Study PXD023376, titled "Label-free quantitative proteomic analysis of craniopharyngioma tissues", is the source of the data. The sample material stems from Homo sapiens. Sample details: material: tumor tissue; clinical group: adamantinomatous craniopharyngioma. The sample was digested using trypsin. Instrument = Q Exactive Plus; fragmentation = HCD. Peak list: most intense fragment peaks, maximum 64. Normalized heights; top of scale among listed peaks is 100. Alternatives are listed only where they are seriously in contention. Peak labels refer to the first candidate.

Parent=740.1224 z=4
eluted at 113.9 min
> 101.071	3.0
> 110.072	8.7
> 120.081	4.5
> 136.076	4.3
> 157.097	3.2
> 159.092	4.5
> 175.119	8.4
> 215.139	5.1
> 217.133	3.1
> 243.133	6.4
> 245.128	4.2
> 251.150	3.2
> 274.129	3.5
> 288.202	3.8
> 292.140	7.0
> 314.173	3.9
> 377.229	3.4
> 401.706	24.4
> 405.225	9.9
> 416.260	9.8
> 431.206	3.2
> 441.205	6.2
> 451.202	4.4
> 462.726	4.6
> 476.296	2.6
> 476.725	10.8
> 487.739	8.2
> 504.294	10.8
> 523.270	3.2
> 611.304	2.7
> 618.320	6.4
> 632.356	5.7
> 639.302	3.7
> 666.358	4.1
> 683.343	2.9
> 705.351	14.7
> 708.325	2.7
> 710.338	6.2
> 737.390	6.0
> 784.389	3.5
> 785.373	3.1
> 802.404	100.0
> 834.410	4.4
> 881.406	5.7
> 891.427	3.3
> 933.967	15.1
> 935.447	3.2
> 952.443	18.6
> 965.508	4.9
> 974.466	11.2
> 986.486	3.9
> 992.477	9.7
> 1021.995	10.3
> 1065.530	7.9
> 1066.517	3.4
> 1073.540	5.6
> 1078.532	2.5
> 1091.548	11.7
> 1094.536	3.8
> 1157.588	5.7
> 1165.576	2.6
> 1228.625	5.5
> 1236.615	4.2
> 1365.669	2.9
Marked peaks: 175.12 -> y1, 288.20 -> y2, 416.26 -> y3, 618.32 -> y5, 705.35 -> y6, 802.40 -> y7, 401.71 -> y7++, 1157.59 -> y11, 1228.63 -> y12, 683.34 -> y13++, 933.97 -> y17++, 292.14 -> b3, 405.23 -> b4, 504.29 -> b5, 632.36 -> b6, 834.41 -> b8, 891.43 -> b9, 992.48 -> b10, 1091.55 -> b11, 986.49 -> b19++, 1022.00 -> b20++, 1078.53 -> b21++, 784.39 -> y7-H2O, 785.37 -> y7-NH3, 274.13 -> b3-H2O, 974.47 -> b10-H2O, 487.74 -> b10-H2O++, 1073.54 -> b11-H2O, 377.23 -> a4, 476.30 -> a5, 217.13 -> int PF-CO, 245.13 -> int PF, 251.15 -> int HL, 431.21 -> int PFW, 639.30 -> int PFWAH, 710.34 -> int PFWAHA, 101.07 -> Q immonium, 110.07 -> H immonium, 120.08 -> F immonium, 159.09 -> W immonium
Leading candidate: GPHLVQSDGTVPFWAHAGNAIPSSDQIR 99%
Modified residues: none
Precursor error: +0.8 ppm
Bonds covered: 19 of 27
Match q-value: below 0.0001
Source protein: Protein ERGIC-53 (LMAN1, P49257)
Species: Homo sapiens
Stretches of unproven order: G1-H3, S7-D8, P12-A15, G18-N19, S24-D25